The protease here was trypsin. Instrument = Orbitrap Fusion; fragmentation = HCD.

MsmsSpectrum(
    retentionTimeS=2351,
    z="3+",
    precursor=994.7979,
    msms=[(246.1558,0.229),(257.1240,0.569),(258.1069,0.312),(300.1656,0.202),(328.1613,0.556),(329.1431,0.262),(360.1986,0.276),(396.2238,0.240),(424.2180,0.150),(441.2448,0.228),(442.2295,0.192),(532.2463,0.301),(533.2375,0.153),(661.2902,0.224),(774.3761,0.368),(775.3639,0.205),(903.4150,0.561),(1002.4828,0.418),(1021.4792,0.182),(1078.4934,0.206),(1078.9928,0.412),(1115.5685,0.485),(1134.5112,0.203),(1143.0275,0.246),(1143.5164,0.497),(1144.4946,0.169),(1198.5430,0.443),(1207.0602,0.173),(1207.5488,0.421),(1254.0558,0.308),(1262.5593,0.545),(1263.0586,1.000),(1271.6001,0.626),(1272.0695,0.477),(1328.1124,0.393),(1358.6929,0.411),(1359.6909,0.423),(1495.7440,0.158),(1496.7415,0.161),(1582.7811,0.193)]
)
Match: AANALQQEN[Deamidated]SENESHSGVLVELEGDNAR
Estimated probability: 75%
Not ruled out: AANALQQ[Deamidated]ENSENESHSGVLVELEGDNAR - 10%
Measured neutral mass: 2981.372 Da
Matched peaks, taking the likeliest candidate: 1263.0586 (y23-NH3++) | 257.1240 (b3+) | 903.4150 (y8+) | 328.1613 (b4+) | 1262.5593 (y23-H2O++) | 1143.5164 (y21++) | 1115.5685 (y10+) | 1198.5430 (y22-H2O++) | 1359.6909 (y13+ isotope) | 1207.5488 (y22++) | 1002.4828 (y9+) | 1078.9928 (y20++) | 1358.6929 (y13+) | 1328.1124 (y24++) | 774.3761 (y7+) | 258.1069 (int QE) | 532.2463 (y5+) | 360.1986 (y3+) | 246.1558 (y2+) | 441.2448 (b5+) | 661.2902 (y6+) | 1134.5112 (y21-H2O++) | 300.1656 (a4+) | 1582.7811 (y15+) | 1021.4792 (y19++) | 1496.7415 (y14+ isotope) | 1495.7440 (y14+) | 424.2180 (b5-NH3+)